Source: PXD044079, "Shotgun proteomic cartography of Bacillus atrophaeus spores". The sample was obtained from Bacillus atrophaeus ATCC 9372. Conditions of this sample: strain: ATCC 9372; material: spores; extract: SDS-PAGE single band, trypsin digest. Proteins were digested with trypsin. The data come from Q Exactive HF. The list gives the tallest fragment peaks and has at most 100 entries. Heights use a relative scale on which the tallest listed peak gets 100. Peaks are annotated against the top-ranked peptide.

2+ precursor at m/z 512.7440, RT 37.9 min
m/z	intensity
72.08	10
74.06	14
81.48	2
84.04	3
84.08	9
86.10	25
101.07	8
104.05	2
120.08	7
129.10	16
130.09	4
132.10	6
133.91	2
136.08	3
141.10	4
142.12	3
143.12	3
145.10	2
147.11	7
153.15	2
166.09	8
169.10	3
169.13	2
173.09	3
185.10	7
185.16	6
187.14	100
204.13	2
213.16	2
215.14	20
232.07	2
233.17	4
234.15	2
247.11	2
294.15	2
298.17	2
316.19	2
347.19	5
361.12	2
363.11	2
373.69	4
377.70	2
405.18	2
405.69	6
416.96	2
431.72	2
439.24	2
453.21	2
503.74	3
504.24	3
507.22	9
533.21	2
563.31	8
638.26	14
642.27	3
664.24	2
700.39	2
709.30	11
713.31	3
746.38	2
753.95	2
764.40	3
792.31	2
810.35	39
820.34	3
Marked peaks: 147.11 [y1], 347.19 [y3], 507.22 [y4], 638.26 [y5], 709.30 [y6], 810.35 [y7], 215.14 [b2], 316.19 [b3], 129.10 [y1-H2O], 130.09 [y1-NH3], 298.17 [b3-H2O], 74.06 [a1], 187.14 [a2], 503.74 [prec-H2O 2+], 145.10 [int. TA-CO], 173.09 [int. TA], 232.07 [int. C(cam)A], 361.12 [int. C(cam)AE], 363.11 [int. AMC(cam)], 84.04 [immonium E-H2O], 84.08 [immonium K-NH3], 86.10 [immonium L/I], 104.05 [immonium M], 504.24 [prec-H2O 2+ iso1]
Interpretation: TLTAMC(cam)AEK, 0.99
Modified residues: carbamidomethylation on C6
Monoisotopic mass: 1023.4729 Da
Precursor mass error: +0.5 ppm
Explained intensity: 68%
Bonds covered: 6 of 8
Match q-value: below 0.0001
Protein match: GTP cyclohydrolase 1 type 2 homolog (BATR1942_10895, A0ABM5LZ70)
Observed mass: 1023.473 Da